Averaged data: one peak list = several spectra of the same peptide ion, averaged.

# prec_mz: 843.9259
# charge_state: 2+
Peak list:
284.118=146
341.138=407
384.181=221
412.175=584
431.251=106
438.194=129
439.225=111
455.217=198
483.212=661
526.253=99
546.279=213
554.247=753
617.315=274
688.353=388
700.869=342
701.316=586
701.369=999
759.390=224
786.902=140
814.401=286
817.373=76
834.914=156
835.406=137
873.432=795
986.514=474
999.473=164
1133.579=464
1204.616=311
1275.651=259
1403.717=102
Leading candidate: DPAGAAAFLNAAADNLGK
Assignment confidence: 99%
Modified residues: none
Elemental formula: C73H115N21O25
Calculated mass: 1685.8373 Da
Explained intensity: 83%
Order not fixed by the main ion series: D1-A3, N15-K18
Assigned peaks: 431.251 y4 | 546.279 y5 +D | 617.315 y6 +A | 688.353 y7 +A | 759.390 y8 +A | 873.432 y9 +N | 986.514 y10 +L | 1133.579 y11 +F | 1204.616 y12 +A | 1275.651 y13 +A | 1403.717 y15 +GA | 284.118 b3 +DPA | 341.138 b4 +G | 412.175 b5 +A | 483.212 b6 +A | 554.247 b7 +A | 701.316 b8 +F | 814.401 b9 +L | 999.473 b11 +NA | 384.181 a5 | 455.217 a6 | 526.253 a7 | 834.914 p-H2O++ | 835.406 p-NH3++ | 439.225 int(PAGAAA)

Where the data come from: The sample was sourced from Zea mays. Precursors were fragmented using CID.